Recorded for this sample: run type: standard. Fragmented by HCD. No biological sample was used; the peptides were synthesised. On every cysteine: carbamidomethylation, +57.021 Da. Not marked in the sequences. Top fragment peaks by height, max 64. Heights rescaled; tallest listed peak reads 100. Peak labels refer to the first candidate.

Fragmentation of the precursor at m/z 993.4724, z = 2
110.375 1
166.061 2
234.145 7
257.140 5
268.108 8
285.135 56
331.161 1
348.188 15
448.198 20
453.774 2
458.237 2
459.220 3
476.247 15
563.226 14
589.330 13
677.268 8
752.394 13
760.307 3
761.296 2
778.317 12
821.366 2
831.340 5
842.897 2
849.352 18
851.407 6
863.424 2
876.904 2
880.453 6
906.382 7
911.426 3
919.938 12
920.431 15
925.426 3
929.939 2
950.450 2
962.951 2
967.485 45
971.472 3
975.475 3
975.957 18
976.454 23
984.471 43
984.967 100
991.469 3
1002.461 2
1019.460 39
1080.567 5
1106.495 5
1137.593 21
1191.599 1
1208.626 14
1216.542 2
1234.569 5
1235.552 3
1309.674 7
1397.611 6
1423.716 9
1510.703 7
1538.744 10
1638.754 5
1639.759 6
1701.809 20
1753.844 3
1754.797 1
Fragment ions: 234.15 -> y2, 257.14 -> a2, 285.14 -> b2, 331.16 -> y3-NH3, 348.19 -> y3, 448.20 -> b3, 458.24 -> y4-H2O, 459.22 -> y4-NH3, 476.25 -> y4, 563.23 -> b4, 589.33 -> y5, 677.27 -> b5, 752.39 -> y6, 760.31 -> b6-H2O, 761.30 -> b6-NH3, 778.32 -> b6, 831.34 -> b7-H2O, 842.90 -> y15-NH3++, 849.35 -> b7, 851.41 -> y15++, 863.42 -> y7-NH3, 876.90 -> b15++, 880.45 -> y7, 906.38 -> b8, 919.94 -> y16++, 920.43 -> y16++ isotope, 950.45 -> y8-NH3, 967.49 -> y8, 984.47 -> precursor-H2O++, 984.97 -> precursor-NH3++, 991.47 -> a9, 1019.46 -> b9, 1080.57 -> y9, 1106.50 -> b10, 1137.59 -> y10, 1191.60 -> y11-NH3, 1208.63 -> y11, 1216.54 -> b11-H2O, 1309.67 -> y12, 1397.61 -> b12, 1423.72 -> y13, 1510.70 -> b13, 1538.74 -> y14, 1638.75 -> b14, 1639.76 -> b14 isotope, 1701.81 -> y15
First choice: FHYDNTAGISQYLQNSK
Match confidence: 99%
Also possible: nothing close
Formula: C88H128N24O29 | Calculated mass: 1984.9279 Da | Precursor mass error: +1.2 ppm | Bonds covered: 15 of 16 | Stretches of unproven order: S16-K17